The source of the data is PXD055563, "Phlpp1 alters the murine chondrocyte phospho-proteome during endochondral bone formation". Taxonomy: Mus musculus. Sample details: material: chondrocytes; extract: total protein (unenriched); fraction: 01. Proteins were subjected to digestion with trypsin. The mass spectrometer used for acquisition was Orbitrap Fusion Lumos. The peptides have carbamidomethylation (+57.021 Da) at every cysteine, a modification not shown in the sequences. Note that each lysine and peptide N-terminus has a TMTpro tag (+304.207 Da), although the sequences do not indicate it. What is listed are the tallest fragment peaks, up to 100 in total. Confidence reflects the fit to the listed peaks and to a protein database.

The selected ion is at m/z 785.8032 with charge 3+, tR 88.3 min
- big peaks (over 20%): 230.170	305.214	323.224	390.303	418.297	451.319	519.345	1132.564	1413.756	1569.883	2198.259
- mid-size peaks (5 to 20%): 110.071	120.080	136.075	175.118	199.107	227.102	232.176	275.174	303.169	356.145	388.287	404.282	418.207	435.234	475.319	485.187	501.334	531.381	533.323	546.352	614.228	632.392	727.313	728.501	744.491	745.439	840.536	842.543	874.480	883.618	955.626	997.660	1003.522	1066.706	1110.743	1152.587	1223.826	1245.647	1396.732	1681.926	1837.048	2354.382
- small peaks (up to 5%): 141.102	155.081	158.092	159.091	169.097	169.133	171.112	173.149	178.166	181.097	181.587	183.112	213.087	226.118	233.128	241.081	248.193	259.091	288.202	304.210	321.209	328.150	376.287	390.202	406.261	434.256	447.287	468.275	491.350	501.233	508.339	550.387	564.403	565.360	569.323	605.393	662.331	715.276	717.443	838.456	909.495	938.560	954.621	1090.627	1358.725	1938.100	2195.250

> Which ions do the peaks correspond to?
451.32	y1 +K
883.62	y2 +K
997.66	y3 +N
1110.74	y4 +L
1223.83	y5 +I
1837.05	y10
1938.10	y11 +T
418.30	b1 +L
519.35	b2 +T
745.44	b4 +PE
874.48	b5 +E
1003.52	b6 +E
1132.56	b7 +E
1245.65	b8 +I
1358.73	b9 +L
501.33	b2-18
390.30	a1
491.35	a2
717.44	a4
328.15	internal-TPE
356.15	internal-PEE
485.19	internal-PEEE
614.23	internal-PEEEE
727.31	internal-PEEEEI
305.21	whole tag

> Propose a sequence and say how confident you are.
  LTPEEEEILNKK: 99%